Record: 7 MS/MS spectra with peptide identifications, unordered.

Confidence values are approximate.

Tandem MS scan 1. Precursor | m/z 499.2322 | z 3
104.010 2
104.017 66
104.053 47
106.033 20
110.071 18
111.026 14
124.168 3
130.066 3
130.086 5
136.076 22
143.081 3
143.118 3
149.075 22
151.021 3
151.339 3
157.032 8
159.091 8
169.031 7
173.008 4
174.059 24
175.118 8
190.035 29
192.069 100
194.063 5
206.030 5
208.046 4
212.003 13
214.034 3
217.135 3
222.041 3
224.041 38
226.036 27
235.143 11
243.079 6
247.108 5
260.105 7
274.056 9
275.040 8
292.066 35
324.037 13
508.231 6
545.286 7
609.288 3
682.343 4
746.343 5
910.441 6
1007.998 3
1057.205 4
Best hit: MQYVDIHTWM[Oxidation]R
Estimated confidence: almost certain
Other candidates: none found
Chemical formula: C66H98N18O18S2
Protein: Asparagine synthetase [glutamine-hydrolyzing] 1 (asnB, P54420)
Residues: 468-478
What each peak is: 104.053 [imm(M)]; 110.071 [imm(H)]; 136.076 [imm(Y)]; 159.091 [imm(W)]; 175.118 [y1]; 243.079 [b2-NH3]; 260.105 [b2]; 508.231 [y3]; 682.343 [y5-CH4SO]; 746.343 [y5]

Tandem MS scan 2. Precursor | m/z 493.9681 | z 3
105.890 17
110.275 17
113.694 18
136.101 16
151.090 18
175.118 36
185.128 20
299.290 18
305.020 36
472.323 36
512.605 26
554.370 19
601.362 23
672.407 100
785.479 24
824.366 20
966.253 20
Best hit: QLSVGPLLAEAIIR
Estimated confidence: highly likely
Other candidates: none found
Chemical formula: C67H118N18O19
Protein: Ribose-phosphate pyrophosphokinase (prs, P14193)
Residues: 292-305
What each peak is: 175.118 [y1]; 185.128 [internal LA]; 472.323 [y4]; 601.362 [y5]; 672.407 [y6]; 785.479 [y7]

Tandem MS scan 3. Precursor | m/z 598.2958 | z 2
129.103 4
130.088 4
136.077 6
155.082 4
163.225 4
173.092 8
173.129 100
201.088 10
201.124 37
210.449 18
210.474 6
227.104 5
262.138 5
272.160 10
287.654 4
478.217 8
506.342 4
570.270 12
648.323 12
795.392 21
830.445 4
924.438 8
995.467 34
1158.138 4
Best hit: SLAEFGLSEDK
Estimated confidence: almost certain
Other candidates: none found
Chemical formula: C52H82N12O20
Protein: UDP-N-acetylglucosamine--N-acetylmuramyl-(pentapeptide) pyrophosphoryl-undecaprenol N-acetylglucosamine transferase (murG, P37585)
Residues: 176-186
What each peak is: 129.103 [y1-H2O]; 130.088 [y1-NH3]; 173.092 [internal AE-CO]; 173.129 [a2]; 201.088 [internal AE]; 201.124 [b2]; 262.138 [y2]; 272.160 [b3]; 478.217 [y4]; 648.323 [y6]; 795.392 [y7]; 924.438 [y8]; 995.467 [y9]

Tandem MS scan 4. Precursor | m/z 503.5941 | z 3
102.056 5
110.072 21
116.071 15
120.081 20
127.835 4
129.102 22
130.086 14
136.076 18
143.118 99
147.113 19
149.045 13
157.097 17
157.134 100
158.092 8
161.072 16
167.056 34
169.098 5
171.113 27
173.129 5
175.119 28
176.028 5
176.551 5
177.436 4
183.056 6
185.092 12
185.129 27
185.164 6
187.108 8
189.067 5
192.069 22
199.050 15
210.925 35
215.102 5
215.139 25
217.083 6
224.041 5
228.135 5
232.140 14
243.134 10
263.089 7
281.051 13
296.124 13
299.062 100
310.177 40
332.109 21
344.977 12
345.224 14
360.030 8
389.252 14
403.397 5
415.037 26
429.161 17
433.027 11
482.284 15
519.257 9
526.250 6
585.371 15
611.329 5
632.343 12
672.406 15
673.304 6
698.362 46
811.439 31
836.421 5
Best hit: AVPSEDVLSEHLGR
Estimated confidence: almost certain
Other candidates: none found
Chemical formula: C64H105N19O23
Protein: DNA polymerase I (polA, O34996)
Residues: 440-453
What each peak is: 102.056 [imm(E)]; 110.072 [imm(H)]; 143.118 [a2]; 158.092 [y1-NH3]; 171.113 [b2]; 175.119 [y1]; 232.140 [y2]; 332.109 [internal SED]; 345.224 [y3]; 429.161 [internal PSED]; 482.284 [y4]; 611.329 [y5]; 698.362 [y6]; 811.439 [y7]

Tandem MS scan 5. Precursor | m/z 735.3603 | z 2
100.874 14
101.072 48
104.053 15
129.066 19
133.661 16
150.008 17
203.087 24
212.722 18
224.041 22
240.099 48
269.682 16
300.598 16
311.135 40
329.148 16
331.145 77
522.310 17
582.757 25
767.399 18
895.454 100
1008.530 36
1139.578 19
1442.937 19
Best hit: MAQMIGAYQESLK
Estimated confidence: highly likely
Other candidates: none found
Chemical formula: C63H104N16O20S2
Protein: Nuclease SbcCD subunit C (sbcC, O06714)
Residues: 647-659
What each peak is: 101.072 [imm(Q)]; 104.053 [imm(M)]; 129.066 [internal GA]; 203.087 [b2]; 331.145 [b3]; 767.399 [y6]; 895.454 [y8]; 1008.530 [y9]; 1139.578 [y10]

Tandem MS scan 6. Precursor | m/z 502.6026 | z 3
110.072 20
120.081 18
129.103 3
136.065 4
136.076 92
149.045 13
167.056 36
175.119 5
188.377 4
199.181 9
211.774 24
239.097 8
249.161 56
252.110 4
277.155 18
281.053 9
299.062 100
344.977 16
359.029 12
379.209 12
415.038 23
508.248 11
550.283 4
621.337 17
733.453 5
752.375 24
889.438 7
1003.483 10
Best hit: LYILNHMLEGFR
Estimated confidence: almost certain
Other candidates: none found
Chemical formula: C70H108N18O17S
Protein: Oligopeptidase PepF (pepF, O31605)
Residues: 509-520
What each peak is: 110.072 [imm(H)]; 120.081 [imm(F)]; 136.076 [imm(Y)]; 175.119 [y1]; 249.161 [a2]; 252.110 [internal NH]; 277.155 [b2]; 379.209 [y3]; 508.248 [y4]; 621.337 [y5]; 752.375 [y6]; 889.438 [y7]; 1003.483 [y8]

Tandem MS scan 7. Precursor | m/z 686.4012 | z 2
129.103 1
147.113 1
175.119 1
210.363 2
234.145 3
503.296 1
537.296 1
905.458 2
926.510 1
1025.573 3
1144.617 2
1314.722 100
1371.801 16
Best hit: KRQAELEAVISK
Estimated confidence: highly likely
Other candidates: none found
Chemical formula: C59H106N18O19
Protein: Manganese-dependent inorganic pyrophosphatase (ppaC, P37487)
Residues: 229-240
What each peak is: 129.103 [y1-H2O]; 147.113 [y1]; 234.145 [y2]; 926.510 [b8]; 1025.573 [b9]; 1371.801 [precursor]

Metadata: The analysed material came from Bacillus subtilis subsp. subtilis str. 168. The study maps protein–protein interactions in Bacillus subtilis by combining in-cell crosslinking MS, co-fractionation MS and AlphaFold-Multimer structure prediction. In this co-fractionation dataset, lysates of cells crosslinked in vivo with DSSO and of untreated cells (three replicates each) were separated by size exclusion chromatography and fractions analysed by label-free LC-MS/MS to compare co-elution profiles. Protease: trypsin. Spectra were acquired on Q Exactive.